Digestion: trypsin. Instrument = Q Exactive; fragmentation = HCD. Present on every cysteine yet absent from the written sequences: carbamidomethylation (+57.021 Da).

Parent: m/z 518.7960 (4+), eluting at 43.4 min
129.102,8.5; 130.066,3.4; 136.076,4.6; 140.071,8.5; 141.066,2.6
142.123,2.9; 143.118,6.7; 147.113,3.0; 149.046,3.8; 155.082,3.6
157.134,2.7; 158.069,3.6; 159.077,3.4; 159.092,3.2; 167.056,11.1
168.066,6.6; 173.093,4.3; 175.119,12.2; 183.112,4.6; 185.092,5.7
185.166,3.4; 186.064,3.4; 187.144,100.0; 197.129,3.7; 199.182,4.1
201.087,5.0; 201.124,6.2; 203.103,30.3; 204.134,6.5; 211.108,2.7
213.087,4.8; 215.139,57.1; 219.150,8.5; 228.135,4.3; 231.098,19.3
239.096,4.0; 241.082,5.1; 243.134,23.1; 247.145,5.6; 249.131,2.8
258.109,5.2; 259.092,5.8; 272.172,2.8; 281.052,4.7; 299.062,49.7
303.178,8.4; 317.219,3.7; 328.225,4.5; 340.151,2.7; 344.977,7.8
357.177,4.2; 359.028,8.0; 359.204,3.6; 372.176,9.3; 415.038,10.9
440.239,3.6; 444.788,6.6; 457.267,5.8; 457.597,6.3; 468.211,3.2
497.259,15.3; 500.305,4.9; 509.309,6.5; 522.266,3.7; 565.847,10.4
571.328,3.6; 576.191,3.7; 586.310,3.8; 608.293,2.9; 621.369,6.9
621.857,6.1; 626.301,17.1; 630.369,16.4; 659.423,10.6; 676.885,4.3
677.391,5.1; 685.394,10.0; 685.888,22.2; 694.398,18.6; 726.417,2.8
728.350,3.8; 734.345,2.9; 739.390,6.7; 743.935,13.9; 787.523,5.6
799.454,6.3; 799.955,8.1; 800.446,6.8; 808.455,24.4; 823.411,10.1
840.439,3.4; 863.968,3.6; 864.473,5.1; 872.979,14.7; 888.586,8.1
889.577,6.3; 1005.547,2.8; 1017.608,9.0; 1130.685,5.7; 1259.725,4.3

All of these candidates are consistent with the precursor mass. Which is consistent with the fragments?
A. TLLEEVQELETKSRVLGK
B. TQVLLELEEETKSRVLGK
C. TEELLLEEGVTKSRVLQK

It is A, TLLEEVQELETKSRVLGK. The counts of b and y ions that match are 20 for A, 8 for B and 4 for C.

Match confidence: 0.99
Marked peaks: 147.113 [y1 +K]; 204.134 [y2 +G]; 317.219 [y3 +L]; 659.423 [y6 +SRV]; 787.523 [y7 +K]; 444.788 [y8(2+) +T]; 1017.608 [y9 +E]; 509.309 [y9(2+)]; 1130.685 [y10 +L]; 565.847 [y10(2+)]; 1259.725 [y11 +E]; 630.369 [y11(2+)]; 694.398 [y12(2+) +Q]; 743.935 [y13(2+) +V]; 808.455 [y14(2+) +E]; 872.979 [y15(2+) +E]; 215.139 [b2 +TL]; 328.225 [b3 +L]; 457.267 [b4 +E]; 586.310 [b5 +E]; 129.102 [y1-H2O]; 500.305 [y9-H2O(2+)]; 621.369 [y11-H2O(2+)]; 621.857 [y11-NH3(2+)]; 685.394 [y12-H2O(2+)]; 685.888 [y12-NH3(2+)]; 799.454 [y14-H2O(2+)]; 863.968 [y15-H2O(2+)]; 864.473 [y15-NH3(2+)]; 197.129 [b2-H2O]; 187.144 [a2]; 203.103 [ET-CO internal]; 213.087 [ET-H2O internal]; 228.135 [VQ internal]; 231.098 [ET internal]; 241.082 [EE-H2O internal]; 243.134 [LE internal]; 258.109 [QE internal]; 259.092 [EE internal]; 357.177 [EVQ internal]; 372.176 [LEE internal]; 799.955 [y14-H2O(2+) iso1]